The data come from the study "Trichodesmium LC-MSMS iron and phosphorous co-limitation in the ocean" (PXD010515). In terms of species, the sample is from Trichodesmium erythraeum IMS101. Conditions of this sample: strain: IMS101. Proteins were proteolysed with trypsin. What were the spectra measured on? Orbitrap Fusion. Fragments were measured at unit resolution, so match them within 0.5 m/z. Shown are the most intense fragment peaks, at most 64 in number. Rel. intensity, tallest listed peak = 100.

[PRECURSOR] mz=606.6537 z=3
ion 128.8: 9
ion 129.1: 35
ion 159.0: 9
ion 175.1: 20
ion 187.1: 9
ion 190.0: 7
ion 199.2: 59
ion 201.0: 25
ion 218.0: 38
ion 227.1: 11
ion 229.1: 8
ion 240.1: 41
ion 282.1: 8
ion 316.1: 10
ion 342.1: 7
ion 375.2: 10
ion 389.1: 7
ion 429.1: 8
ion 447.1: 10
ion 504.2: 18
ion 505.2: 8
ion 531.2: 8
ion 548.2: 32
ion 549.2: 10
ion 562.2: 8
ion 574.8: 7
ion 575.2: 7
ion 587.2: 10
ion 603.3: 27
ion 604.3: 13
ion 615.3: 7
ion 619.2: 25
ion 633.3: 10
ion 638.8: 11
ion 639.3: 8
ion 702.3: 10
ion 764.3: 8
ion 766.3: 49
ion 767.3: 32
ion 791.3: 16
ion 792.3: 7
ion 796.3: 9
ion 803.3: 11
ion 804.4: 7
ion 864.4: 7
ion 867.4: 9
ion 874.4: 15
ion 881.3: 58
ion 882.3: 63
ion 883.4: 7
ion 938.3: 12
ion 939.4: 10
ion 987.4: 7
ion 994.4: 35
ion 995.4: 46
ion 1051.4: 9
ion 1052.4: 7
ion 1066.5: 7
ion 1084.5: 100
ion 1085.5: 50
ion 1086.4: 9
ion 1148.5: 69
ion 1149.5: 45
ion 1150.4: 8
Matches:
1. ILDAEKPLATM[+15.9949]APFER (0.99)
Calculated mass: 1816.9393 Da
Error: -0.0 ppm
Cleavages seen: 11 of 15
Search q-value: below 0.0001
Protein's organism: Trichodesmium erythraeum
Order not shown by the fragments: A4-E5, P13-E15
Fragment ions:
ion 128.8: 9 "unassigned"
ion 129.1: 35 "unassigned"
ion 159.0: 9 "unassigned"
ion 175.1: 20 "y1"
ion 187.1: 9 "unassigned"
ion 190.0: 7 "unassigned"
ion 199.2: 59 "a2"
ion 201.0: 25 "unassigned"
ion 218.0: 38 "unassigned"
ion 227.1: 11 "b2"
ion 229.1: 8 "unassigned"
ion 240.1: 41 "unassigned"
ion 282.1: 8 "unassigned"
ion 316.1: 10 "unassigned"
ion 342.1: 7 "b3"
ion 375.2: 10 "unassigned"
ion 389.1: 7 "unassigned"
ion 429.1: 8 "unassigned"
ion 447.1: 10 "unassigned"
ion 504.2: 18 "unassigned"
ion 505.2: 8 "unassigned"
ion 531.2: 8 "unassigned"
ion 548.2: 32 "y4"
ion 549.2: 10 "y4 iso1"
ion 562.2: 8 "unassigned"
ion 574.8: 7 "y10++"
ion 575.2: 7 "unassigned"
ion 587.2: 10 "unassigned"
ion 603.3: 27 "unassigned"
ion 604.3: 13 "unassigned"
ion 615.3: 7 "unassigned"
ion 619.2: 25 "y5"
ion 633.3: 10 "unassigned"
ion 638.8: 11 "y11++"
ion 639.3: 8 "unassigned"
ion 702.3: 10 "unassigned"
ion 764.3: 8 "unassigned"
ion 766.3: 49 "y6"
ion 767.3: 32 "unassigned"
ion 791.3: 16 "unassigned"
ion 792.3: 7 "unassigned"
ion 796.3: 9 "y14++"
ion 803.3: 11 "unassigned"
ion 804.4: 7 "unassigned"
ion 864.4: 7 "unassigned"
ion 867.4: 9 "y7"
ion 874.4: 15 "unassigned"
ion 881.3: 58 "unassigned"
ion 882.3: 63 "unassigned"
ion 883.4: 7 "unassigned"
ion 938.3: 12 "y8"
ion 939.4: 10 "unassigned"
ion 987.4: 7 "unassigned"
ion 994.4: 35 "unassigned"
ion 995.4: 46 "unassigned"
ion 1051.4: 9 "y9"
ion 1052.4: 7 "unassigned"
ion 1066.5: 7 "unassigned"
ion 1084.5: 100 "unassigned"
ion 1085.5: 50 "unassigned"
ion 1086.4: 9 "unassigned"
ion 1148.5: 69 "y10"
ion 1149.5: 45 "y10 iso1"
ion 1150.4: 8 "unassigned"